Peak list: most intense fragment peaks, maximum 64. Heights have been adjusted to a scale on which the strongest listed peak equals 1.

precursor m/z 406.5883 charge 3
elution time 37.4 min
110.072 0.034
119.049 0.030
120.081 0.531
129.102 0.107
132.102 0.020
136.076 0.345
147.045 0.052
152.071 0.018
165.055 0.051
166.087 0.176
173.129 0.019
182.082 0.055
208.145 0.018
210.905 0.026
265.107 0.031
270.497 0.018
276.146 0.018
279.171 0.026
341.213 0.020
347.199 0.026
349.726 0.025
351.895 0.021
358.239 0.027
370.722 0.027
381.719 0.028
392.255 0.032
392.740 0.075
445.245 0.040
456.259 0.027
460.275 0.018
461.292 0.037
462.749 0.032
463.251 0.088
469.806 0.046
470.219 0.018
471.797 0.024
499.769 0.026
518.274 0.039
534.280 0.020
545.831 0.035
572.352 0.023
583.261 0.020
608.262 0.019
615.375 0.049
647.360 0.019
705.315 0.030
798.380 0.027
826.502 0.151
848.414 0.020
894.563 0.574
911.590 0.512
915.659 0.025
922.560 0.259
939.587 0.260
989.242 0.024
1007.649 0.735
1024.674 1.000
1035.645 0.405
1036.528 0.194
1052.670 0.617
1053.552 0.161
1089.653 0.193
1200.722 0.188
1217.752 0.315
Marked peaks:
a8	1024.674
b8	1052.670
imm(F)	120.081
a7	911.590
b8-NH3	1035.645
precursor	1217.752
b7	939.587
b7-NH3	922.560
y8	1089.653
y1	166.087
b6	826.502
b2 2+	129.102
b7-H2O 2+	461.292
y3	392.255
y2	279.171
b5 2+	349.726
b5-NH3 2+	341.213
Candidate: KKRERQILF - 0.99
PTMs: none
Molecular formula: C55H96N18O13
Theoretical neutral mass: 1216.7404 Da
Bond coverage: 6 of 8
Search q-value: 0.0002
Species: Homo sapiens
Precursor neutral mass: 1216.743 Da

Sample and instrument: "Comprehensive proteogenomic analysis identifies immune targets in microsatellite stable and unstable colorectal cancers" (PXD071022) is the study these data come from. Sample species: Homo sapiens. The sample: material: primary tumor tissue (colon); clinical group: colorectal adenocarcinoma; extract: HLA class I peptides (W6/32 immunoprecipitation). No protease was added before measurement. The mass spectrometer used for acquisition was Orbitrap Ascend.